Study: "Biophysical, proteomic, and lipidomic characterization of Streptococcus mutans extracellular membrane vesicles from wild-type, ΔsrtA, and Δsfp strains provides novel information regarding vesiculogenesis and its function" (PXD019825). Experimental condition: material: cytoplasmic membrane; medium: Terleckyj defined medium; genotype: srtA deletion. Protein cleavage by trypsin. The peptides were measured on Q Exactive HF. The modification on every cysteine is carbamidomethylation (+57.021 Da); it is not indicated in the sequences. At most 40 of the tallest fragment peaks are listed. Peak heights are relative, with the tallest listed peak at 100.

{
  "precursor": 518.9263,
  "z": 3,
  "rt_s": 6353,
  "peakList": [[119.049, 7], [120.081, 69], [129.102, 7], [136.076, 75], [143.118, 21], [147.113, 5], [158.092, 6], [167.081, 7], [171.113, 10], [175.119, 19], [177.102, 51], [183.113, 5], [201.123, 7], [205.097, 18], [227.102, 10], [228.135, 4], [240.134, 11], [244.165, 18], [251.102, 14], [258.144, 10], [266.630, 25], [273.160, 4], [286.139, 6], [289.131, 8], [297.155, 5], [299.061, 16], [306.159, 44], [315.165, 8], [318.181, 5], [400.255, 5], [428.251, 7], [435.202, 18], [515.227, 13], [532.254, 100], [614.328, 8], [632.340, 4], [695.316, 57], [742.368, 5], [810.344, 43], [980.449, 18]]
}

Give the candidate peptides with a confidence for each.
GFLSGLGIDYPEMR
Confidence in the match: 99%

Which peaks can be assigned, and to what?
120.081 = imm F, 136.076 = imm Y, 143.118 = GL-CO internal, 158.092 = y1-NH3, 171.113 = GL internal, 175.119 = y1, 177.102 = a2, 183.113 = LS-H2O internal, 201.123 = LS internal, 205.097 = b2, 227.102 = PE internal, 228.135 = GLG internal, 240.134 = LSG-H2O internal, 258.144 = LSG internal, 266.630 = y4++, 286.139 = GID internal, 289.131 = y2-NH3, 306.159 = y2, 315.165 = SGLG internal, 318.181 = b3, 435.202 = y3, 515.227 = y4-NH3, 532.254 = y4, 614.328 = b7-H2O, 632.340 = b7, 695.316 = y5, 810.344 = y6, 980.449 = y8

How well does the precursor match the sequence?
From the calculated m/z, 518.9255, an error of +1.4 ppm follows.

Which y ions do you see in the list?
y1, y2, y3, y4, y5, y6 and y8.

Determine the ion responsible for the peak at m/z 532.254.
m/z 532.254, ion y4, the last 4 residues (PEMR), charge 1+.

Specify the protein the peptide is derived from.
Penicillin-binding protein 1a membrane carboxypeptidase (pbp1a, Q8DVL4), residues 441 to 454.